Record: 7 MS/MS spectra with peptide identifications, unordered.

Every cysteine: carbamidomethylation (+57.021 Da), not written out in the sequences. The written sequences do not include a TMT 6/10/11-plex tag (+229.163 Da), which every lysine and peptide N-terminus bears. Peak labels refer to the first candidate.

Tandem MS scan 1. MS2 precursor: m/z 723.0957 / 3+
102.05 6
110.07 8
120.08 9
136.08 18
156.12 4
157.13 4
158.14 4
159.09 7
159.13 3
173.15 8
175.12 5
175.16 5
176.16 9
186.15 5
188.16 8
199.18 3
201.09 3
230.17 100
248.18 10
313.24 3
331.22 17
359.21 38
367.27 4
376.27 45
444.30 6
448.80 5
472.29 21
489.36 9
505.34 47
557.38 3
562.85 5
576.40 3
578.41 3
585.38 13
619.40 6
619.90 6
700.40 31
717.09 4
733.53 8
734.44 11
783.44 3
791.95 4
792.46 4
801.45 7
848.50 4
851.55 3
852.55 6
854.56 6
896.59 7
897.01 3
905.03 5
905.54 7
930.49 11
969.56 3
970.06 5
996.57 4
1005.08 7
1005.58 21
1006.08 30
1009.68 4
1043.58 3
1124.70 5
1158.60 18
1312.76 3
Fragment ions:
102.05 imm. E
136.08 imm. Y
230.17 intact tag
331.22 a1
359.21 b1
367.27 y2^2
376.27 y1
444.30 a2
448.80 y3^2
472.29 b2
505.34 y4^2
557.38 a3
562.85 y5^2
585.38 b3
619.40 y6^2
619.90 y6^2 isotope
700.40 b4
717.09 precursor-18^3
733.53 y2
734.44 y8^2
783.44 b5-18
791.95 y9^2
792.46 y9^2 isotope
801.45 b5
848.50 y10^2
896.59 y3
905.03 y11^2
905.54 y11^2 isotope
930.49 b6
1009.68 y4
1043.58 b7
1124.70 y5
1158.60 b8
Leading candidate: ELLDTELDLYKK [0.99]

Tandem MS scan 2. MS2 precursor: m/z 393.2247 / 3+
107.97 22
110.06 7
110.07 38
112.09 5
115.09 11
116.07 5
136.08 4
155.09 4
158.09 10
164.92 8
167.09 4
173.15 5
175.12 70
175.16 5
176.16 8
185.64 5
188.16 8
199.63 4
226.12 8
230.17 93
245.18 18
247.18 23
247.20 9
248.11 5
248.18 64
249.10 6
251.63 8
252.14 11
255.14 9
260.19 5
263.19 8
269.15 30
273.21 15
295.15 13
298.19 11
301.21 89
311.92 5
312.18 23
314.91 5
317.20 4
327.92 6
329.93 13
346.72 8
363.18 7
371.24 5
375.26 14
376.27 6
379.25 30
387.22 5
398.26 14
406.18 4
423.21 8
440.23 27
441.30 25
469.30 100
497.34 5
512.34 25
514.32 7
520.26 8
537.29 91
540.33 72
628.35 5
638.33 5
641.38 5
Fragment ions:
110.07 imm. H
112.09 imm. R-17
158.09 y1-17
175.12 y1
226.12 internal PQ
230.17 intact tag
269.15 y4^2
273.21 a1
295.15 y2-17
301.21 b1
312.18 y2
363.18 internal PQH
387.22 precursor-18^3
398.26 b2
423.21 y3-17
440.23 y3
441.30 a3
469.30 b3
512.34 a4
520.26 y4-17
537.29 y4
540.33 b4
638.33 y5
641.38 b5
Leading candidate: APAATPQHR [0.99]

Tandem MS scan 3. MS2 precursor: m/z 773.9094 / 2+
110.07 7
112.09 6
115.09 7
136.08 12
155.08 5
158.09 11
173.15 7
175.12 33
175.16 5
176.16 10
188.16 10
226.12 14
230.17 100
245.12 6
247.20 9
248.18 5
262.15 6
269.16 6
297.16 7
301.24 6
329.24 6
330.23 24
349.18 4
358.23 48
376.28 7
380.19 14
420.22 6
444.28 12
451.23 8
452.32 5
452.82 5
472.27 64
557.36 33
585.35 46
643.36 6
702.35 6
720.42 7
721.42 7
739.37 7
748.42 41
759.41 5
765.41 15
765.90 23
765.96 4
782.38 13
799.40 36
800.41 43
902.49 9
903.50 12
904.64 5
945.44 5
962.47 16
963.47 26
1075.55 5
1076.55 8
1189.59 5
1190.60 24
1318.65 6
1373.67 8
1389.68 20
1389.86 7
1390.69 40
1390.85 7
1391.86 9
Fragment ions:
112.09 imm. R-17
136.08 imm. Y
155.08 internal PG
158.09 y1-17
175.12 y1
226.12 internal PQ
230.17 intact tag
245.12 y2-17
262.15 y2
297.16 internal PQA
330.23 a1
349.18 y3
358.23 b1
380.19 internal PGPQ
420.22 y4
444.28 a2
451.23 internal PGPQA
472.27 b2
557.36 a3
585.35 b3
702.35 y7
720.42 a4
748.42 b4
782.38 y8-17
799.40 y8
902.49 b6
945.44 y9-17
962.47 y9
1075.55 y10
1189.59 y11
Leading candidate: QNIYPGPQASSR [0.99]

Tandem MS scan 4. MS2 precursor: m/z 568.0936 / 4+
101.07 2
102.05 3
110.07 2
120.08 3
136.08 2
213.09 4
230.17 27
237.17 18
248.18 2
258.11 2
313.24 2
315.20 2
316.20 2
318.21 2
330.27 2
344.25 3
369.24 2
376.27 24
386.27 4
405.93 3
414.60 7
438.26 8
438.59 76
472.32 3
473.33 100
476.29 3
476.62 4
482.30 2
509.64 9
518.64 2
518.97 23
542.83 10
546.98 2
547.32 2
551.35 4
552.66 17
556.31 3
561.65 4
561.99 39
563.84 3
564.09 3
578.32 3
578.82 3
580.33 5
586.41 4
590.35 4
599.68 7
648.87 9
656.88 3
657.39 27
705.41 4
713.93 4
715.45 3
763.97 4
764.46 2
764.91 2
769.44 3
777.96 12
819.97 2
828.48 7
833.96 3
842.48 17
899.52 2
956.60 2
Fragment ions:
101.07 imm. Q
102.05 imm. E
120.08 imm. F
213.09 internal PD
230.17 intact tag
237.17 y2^2
258.11 internal QE
376.27 y1
386.27 b1
438.59 b7^3
473.33 y2
518.97 b9^3
542.83 b5-17^2
551.35 b5^2
561.99 b10^3
563.84 precursor-17^4
564.09 precursor-17^4 isotope
580.33 b3-17
586.41 y3
599.68 b11^3
648.87 b7-17^2
657.39 b7^2
705.41 b8-17^2
713.93 b8^2
715.45 y4
769.44 b9-17^2
777.96 b9^2
833.96 b10-17^2
842.48 b10^2
956.60 y6
Leading candidate: RPNFKPDIQEIPK [0.99]

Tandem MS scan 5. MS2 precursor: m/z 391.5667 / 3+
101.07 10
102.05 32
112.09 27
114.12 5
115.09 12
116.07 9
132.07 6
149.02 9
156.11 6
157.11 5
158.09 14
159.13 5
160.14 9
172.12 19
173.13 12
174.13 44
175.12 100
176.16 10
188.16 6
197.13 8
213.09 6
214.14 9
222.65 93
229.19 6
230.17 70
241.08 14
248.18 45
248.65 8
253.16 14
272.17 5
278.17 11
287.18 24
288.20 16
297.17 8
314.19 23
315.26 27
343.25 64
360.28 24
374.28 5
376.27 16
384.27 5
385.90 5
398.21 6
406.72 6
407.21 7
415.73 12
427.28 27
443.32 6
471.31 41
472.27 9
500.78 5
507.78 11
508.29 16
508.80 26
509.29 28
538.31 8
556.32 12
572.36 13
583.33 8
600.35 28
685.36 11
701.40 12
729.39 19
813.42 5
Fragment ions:
101.07 imm. Q
102.05 imm. E
112.09 imm. R-17
157.11 y1-18
158.09 y1-17
175.12 y1
214.14 y3-17^2
222.65 y3^2
230.17 intact tag
278.17 y4-18^2
287.18 y4^2
314.19 y2-17
315.26 a1
343.25 b1
385.90 precursor-17^3
406.72 y6-18^2
407.21 y6-17^2
415.73 y6^2
427.28 y3-17
443.32 a2
471.31 b2
556.32 y4-17
572.36 a3
583.33 b3-17
600.35 b3
685.36 y5-17
701.40 a4
729.39 b4
813.42 y6-17
Leading candidate: LQEELRR [0.99]

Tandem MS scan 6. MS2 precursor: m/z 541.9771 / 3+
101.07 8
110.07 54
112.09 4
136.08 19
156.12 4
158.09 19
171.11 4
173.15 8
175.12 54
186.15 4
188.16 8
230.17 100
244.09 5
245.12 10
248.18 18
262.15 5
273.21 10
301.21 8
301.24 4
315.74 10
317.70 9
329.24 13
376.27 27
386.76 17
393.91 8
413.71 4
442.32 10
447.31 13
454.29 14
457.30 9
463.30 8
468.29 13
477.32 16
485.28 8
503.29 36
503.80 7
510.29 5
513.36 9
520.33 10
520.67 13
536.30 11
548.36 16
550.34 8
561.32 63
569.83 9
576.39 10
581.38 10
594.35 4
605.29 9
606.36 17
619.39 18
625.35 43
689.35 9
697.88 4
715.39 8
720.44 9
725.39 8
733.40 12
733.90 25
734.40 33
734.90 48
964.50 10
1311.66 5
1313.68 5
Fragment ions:
101.07 imm. Q
112.09 imm. R-17
136.08 imm. Y
158.09 y1-17
175.12 y1
230.17 intact tag
245.12 y2-17
262.15 y2
273.21 a1
301.21 b1
386.76 b3^2
468.29 b4^2
485.28 y4-18
503.29 y4
503.80 b5^2
536.30 precursor-17^3
561.32 b6^2
625.35 b7^2
689.35 y6
Leading candidate: AKNYADQISR [0.99]

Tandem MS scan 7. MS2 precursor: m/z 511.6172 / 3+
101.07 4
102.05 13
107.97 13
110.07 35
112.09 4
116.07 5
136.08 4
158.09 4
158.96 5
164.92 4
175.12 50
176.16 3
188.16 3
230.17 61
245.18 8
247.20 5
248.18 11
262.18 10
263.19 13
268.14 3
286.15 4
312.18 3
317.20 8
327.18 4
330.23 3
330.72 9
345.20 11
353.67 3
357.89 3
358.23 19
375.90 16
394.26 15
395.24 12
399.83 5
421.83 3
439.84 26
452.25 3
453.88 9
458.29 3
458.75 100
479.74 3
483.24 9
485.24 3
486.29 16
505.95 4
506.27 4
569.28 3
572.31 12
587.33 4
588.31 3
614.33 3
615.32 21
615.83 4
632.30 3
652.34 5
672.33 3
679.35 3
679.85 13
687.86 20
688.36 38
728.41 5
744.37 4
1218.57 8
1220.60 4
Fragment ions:
101.07 imm. Q
102.05 imm. E
112.09 imm. R-17
158.09 y1-17
175.12 y1
230.17 intact tag
286.15 y2-17
330.23 a1
330.72 y3^2
358.23 b1
395.24 y4^2
458.29 a2
486.29 b2
505.95 precursor-17^3
587.33 a3
588.31 y7^2
615.32 b3
615.83 b6^2
744.37 b4
Leading candidate: QQEEEKQR [0.99]

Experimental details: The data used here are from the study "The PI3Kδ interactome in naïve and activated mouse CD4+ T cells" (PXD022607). Material from Mus musculus was analysed. The digest was prepared with trypsin. The instrument was Q Exactive Plus, and the fragmentation method was HCD.